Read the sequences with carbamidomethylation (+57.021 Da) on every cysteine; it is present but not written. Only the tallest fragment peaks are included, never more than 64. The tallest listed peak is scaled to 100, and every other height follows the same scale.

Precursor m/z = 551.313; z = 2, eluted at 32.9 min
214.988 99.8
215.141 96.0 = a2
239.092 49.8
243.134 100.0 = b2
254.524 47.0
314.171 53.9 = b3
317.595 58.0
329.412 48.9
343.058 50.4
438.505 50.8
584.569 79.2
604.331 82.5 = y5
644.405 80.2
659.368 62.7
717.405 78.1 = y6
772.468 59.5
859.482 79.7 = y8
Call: LEAALGEAK(lac)K
Chance of being right: 35%
Observed mass: 1100.611 Da

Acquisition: The biological material was derived from Homo sapiens. Recorded for this sample: strain: HepG2; material: cells; health: hepatoblastoma; genotype: SIRT1 knockout; extract: lysine lactylation peptide enrichment (pan anti-Kla). Proteolytic enzyme: trypsin. Instrument: Q Exactive HF; fragmentation: HCD.